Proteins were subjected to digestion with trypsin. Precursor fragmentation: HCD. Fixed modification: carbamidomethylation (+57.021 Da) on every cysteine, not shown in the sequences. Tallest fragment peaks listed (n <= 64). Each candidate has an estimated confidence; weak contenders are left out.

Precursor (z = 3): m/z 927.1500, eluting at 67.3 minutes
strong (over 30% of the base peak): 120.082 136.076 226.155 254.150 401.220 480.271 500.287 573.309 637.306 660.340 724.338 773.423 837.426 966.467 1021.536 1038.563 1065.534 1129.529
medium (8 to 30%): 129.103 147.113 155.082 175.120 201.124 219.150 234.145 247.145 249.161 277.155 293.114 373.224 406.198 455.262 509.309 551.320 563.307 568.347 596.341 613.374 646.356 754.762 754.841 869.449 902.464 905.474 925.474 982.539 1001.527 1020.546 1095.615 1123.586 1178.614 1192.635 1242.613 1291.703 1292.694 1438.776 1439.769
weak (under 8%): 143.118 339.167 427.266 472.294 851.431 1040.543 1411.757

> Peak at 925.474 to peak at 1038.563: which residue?
A residue mass of 113.084, that of leucine or isoleucine (L/I), matches the observed gap of 113.089.

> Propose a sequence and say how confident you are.
VANGLLGDQGLPGVFVLYELSPM[Oxidation]M[Oxidation]VK [firm]

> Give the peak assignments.
y1 at 147.113, y5 at 637.306, y6 at 724.338, y7 at 837.426, y8 at 966.467, y9 at 1129.529, y10 at 1242.613, b5 at 455.262, b6 at 568.347, b10 at 925.474, b11 at 1038.563, b13 at 1192.635, b14 at 1291.703, b15 at 1438.776, y1-H2O at 129.103, y5-CH4SO at 573.309, y6-CH4SO at 660.340, y7-CH4SO at 773.423, y8-CH4SO at 902.464, y9-CH4SO at 1065.534, y10-CH4SO at 1178.614, b6-NH3 at 551.320, b9-NH3 at 851.431, b11-NH3 at 1021.536, a2 at 143.118, a5 at 427.266, int(PG) at 155.082, int(LS) at 201.124, int(VF-CO) at 219.150, int(VF) at 247.145, int(LY-CO) at 249.161, int(PGV) at 254.150, int(LY) at 277.155, int(YE) at 293.114, int(PGVF) at 401.220, int(LYE) at 406.198, int(PGVFV) at 500.287, int(PGVFVL) at 613.374, imm(F) at 120.082, imm(Y) at 136.076, b15 isotope at 1439.769

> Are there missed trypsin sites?
Zero.

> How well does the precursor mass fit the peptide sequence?
Since the calculated m/z is 927.1518, the error works out to -2.0 ppm.